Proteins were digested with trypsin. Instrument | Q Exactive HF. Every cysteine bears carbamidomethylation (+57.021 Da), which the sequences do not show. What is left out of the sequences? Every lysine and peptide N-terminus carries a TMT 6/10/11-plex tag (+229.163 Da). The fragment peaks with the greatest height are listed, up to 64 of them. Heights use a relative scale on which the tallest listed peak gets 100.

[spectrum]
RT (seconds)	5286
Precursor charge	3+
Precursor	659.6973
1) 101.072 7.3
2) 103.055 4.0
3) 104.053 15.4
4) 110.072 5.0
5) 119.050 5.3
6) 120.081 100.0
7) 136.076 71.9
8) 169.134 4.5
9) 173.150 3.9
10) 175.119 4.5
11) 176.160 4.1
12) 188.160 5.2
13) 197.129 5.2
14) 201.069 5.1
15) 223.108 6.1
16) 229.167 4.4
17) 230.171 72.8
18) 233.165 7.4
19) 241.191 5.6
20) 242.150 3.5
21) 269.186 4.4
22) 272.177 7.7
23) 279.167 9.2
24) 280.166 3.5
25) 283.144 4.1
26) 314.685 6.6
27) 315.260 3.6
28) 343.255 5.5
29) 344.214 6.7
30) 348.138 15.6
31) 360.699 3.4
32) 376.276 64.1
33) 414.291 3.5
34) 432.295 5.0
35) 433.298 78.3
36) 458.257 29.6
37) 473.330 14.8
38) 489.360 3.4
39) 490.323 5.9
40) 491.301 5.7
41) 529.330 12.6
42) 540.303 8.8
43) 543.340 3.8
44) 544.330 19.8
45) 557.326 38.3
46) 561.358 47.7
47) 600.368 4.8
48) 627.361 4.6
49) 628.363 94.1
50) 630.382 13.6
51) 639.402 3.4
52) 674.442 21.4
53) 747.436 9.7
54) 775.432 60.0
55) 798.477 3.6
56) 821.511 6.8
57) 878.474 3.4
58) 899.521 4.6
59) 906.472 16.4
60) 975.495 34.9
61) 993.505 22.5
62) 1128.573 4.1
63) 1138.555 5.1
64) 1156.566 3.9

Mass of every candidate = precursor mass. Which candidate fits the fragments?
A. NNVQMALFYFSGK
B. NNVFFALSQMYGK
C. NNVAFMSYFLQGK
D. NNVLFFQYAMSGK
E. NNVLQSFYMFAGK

C
Looking at matched b and y ions, we get 5 for A, 5 for B, 13 for C, 5 for D and 6 for E.

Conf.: 99%
Ions assigned: 120.081 [F immonium], 628.363 [b4], 433.298 [y2], 230.171 [tag ion], 136.076 [Y immonium], 376.276 [y1], 775.432 [b5], 561.358 [y3], 557.326 [b3], 975.495 [b7-H2O], 458.257 [b2], 993.505 [b7], 674.442 [y4], 544.330 [y3-NH3], 906.472 [b6], 104.053 [M immonium], 529.330 [a3], 747.436 [a5], 540.303 [b3-NH3], 101.072 [Q immonium], 821.511 [y5], 344.214 [b1], 1138.555 [b8-H2O], 600.368 [a4], 1128.573 [a8], 1156.566 [b8], 242.150 [internal-LQ], 878.474 [a6]